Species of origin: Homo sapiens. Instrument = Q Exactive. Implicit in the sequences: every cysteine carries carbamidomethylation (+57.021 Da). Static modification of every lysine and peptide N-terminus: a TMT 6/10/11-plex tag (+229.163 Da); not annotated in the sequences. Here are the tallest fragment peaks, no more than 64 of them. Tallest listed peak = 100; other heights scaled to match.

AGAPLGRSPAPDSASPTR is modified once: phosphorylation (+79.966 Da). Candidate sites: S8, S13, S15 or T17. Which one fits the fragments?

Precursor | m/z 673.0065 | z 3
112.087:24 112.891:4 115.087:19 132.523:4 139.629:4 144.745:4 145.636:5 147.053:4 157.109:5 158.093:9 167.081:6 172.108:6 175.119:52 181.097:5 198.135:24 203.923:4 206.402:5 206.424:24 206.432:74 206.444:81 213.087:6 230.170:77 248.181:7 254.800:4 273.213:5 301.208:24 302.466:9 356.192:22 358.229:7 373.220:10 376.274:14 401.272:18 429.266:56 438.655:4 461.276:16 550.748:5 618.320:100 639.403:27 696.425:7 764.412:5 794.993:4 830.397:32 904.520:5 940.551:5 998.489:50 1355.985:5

Modified at S8: AGAPLGRS[Phospho]PAPDSASPTR. When tested against y6 at 618.320 and y10 at 998.489, the placement at S8 holds and the placement at S13 does not. For y6 at 618.320 and y10 at 998.489, S8 gives a match and placement on S15 gives none. S8, not T17, is consistent with y3 at 373.220, y6 at 618.320 and y10 at 998.489.

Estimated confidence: very strong, 99%
Fragment ions:
175.119	y1
373.220	y3
618.320	y6
830.397	y8
998.489	y10
301.208	b1
358.229	b2
429.266	b3
639.403	b5
696.425	b6
157.109	y1-H2O
158.093	y1-NH3
356.192	y3-NH3
461.276	b8-H3PO4++
273.213	a1
401.272	a3
213.087	int. PD
112.087	immonium R-NH3
230.170	intact tag